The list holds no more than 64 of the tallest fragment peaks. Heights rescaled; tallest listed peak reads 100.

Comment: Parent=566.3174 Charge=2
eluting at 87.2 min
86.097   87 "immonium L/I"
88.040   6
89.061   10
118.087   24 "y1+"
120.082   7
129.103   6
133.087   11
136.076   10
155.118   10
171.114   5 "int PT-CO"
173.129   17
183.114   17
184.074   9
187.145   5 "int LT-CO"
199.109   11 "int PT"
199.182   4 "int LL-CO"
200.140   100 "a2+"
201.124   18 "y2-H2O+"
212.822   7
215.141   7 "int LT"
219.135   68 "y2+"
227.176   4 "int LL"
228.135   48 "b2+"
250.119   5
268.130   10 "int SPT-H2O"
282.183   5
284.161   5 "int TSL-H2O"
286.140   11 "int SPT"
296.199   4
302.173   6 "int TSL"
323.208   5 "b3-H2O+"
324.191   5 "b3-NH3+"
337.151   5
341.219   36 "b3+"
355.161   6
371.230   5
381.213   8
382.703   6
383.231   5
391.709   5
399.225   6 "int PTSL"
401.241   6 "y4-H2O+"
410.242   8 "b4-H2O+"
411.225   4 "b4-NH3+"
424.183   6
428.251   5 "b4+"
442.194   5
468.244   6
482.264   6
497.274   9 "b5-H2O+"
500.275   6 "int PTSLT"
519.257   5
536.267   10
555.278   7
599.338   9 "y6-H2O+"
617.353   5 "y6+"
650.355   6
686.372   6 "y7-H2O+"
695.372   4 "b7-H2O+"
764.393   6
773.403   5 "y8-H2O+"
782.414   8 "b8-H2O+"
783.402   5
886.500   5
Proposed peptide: NLLSSPTSLTV
ID confidence: very strong, 99%
Molecular formula: C49H86N12O18
Mass error: +1.7 ppm
Explained intensity: 70%
Order not shown by the fragments: N1-L2, P6-L9

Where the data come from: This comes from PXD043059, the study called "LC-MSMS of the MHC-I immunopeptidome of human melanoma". Sample from Homo sapiens. Sample conditions: extract: MHC class I immunoprecipitated peptides. The peptides were measured without protease digestion. MS/MS acquired on orbitrap.